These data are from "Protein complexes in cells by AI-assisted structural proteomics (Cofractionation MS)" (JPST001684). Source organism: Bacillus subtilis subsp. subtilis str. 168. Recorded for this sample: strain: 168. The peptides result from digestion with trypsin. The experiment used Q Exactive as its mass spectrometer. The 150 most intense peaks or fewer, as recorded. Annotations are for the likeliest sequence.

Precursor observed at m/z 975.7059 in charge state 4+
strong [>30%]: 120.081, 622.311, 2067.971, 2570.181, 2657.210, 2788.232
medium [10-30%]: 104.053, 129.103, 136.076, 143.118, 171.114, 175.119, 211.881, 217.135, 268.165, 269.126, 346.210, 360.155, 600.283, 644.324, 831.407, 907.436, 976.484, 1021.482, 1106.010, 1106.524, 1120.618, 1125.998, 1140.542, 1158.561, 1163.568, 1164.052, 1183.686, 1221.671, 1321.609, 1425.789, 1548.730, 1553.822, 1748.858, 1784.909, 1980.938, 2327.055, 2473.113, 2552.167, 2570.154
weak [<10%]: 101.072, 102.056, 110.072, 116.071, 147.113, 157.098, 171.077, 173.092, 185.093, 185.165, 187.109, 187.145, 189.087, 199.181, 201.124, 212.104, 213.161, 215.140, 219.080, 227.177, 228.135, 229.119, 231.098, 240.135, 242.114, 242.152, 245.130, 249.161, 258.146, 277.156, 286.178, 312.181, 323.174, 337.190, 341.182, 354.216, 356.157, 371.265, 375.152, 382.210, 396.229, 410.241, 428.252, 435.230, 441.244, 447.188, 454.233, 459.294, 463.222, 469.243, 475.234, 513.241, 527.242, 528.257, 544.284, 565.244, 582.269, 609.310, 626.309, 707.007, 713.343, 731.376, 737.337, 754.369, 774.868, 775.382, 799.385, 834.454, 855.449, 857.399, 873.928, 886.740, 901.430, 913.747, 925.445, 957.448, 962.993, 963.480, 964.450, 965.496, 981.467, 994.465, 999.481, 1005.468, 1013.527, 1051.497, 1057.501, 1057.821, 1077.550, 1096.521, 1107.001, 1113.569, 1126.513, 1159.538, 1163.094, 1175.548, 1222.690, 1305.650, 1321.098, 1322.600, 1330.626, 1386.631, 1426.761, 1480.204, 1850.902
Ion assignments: 104.053 imm M; 110.072 imm H; 120.081 imm F; 136.076 imm Y; 143.118 a2; 157.098 int SP-CO; 171.077 int ST-H2O; 171.114 b2; 173.092 int TA; 175.119 y1; 185.093 int SP; 187.109 int VS; 189.087 int ST; 201.124 int LS; 212.104 int PN; 217.135 int IM-CO; 219.080 int MS; 228.135 int LN; 229.119 int ID; 231.098 int E(+14.02)S; 240.135 b3-H2O; 245.130 int IM; 249.161 int LY-CO; 258.146 b3; 269.126 int PNG; 277.156 int LY; 312.181 y2; 341.182 b4-H2O; 356.157 int SPNG; 360.155 int PFD; 375.152 int STAD; 382.210 int PNGI; 428.252 int SLNL; 447.188 int SPFD; 454.233 y7++; 475.234 y3; 527.242 b6-H2O; 528.257 int NLYH; 600.283 int PNGIMS; 622.311 y4; 626.309 b7-H2O; 644.324 b7; 713.343 b8-H2O; 737.337 y5; 774.868 y12++; 831.407 y13++; 857.399 y21+++; 907.436 y7; 925.445 y15++; 981.467 b11-H2O; 999.481 b11; 1021.482 y8; 1106.010 y18++; 1140.542 y9-H2O; 1158.561 y9; 1321.609 y10; 1330.626 b14; 1548.730 y12; 1748.858 y14; 1980.938 y16; 2067.971 y17; 2473.113 y20; 2552.167 y21-H2O; 2570.181 y21; 2657.210 y22; 2788.232 y23
Possible identities:
#1 GLSTADVSPNGIMSPFDE(+14.02)SMTSLNLYHNGIDFYHR - 80%
#2 GLSTADVSPNGIMSPFD(+14.02)ESMTSLNLYHNGIDFYHR - 5%
Measured neutral mass: 3898.794 Da